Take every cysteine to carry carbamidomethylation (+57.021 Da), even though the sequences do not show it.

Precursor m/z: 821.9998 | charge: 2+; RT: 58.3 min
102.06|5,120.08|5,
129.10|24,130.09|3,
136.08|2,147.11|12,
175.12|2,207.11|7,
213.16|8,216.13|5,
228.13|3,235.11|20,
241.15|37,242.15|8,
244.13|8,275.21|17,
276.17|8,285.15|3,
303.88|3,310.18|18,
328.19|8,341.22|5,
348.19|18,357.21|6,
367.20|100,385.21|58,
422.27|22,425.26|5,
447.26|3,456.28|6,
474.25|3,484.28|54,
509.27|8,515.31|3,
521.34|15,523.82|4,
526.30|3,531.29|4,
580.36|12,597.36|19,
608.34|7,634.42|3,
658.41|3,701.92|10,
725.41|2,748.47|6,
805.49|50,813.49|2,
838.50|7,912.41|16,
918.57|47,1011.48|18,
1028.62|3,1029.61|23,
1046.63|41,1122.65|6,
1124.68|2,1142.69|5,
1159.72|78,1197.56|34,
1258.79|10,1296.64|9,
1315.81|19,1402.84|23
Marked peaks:
mz,ion
147.11,y1
275.21,y2
422.27,y3
521.34,y4
634.42,y5
748.47,y6
805.49,y7
918.57,y8
1046.63,y9
523.82,y9^2
1159.72,y10
580.36,y10^2
1258.79,y11
1315.81,y12
658.41,y12^2
1402.84,y13
701.92,y13^2
241.15,b2
328.19,b3
385.21,b4
484.28,b5
597.36,b6
725.41,b7
838.50,b8
1122.65,b11
129.10,y1-H2O
130.09,y1-NH3
1029.61,y9-NH3
1142.69,y10-NH3
310.18,b3-H2O
367.20,b4-H2O
213.16,a2
357.21,a4
456.28,a5
813.49,precursor-NH3^2
228.13,NI internal
242.15,LQ internal
244.13,SGV internal
276.17,FK internal
285.15,LGN internal
341.22,VLQ internal
120.08,F immonium
Likeliest peptide: [+27.9949]-VISGVLQLGNIVFKK
Match probability: 90%
Alternatives: n/a
Modifications: formylation on the N-terminus; Formula: C77H131N19O20; Precursor error: +2.0 ppm; Cleavages seen: 13 of 14; From protein: Myosin-9 (MYH9, P35579); Protein positions: 342-356; Species: Homo sapiens; Neutral mass: 1641.985 Da; Residues the ladder does not order: V1-I2

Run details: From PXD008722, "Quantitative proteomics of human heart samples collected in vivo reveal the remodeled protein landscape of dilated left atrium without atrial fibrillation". The sample originates from Homo sapiens. Proteolysis was carried out with trypsin. Mass spectrometer Q Exactive, fragmentation HCD.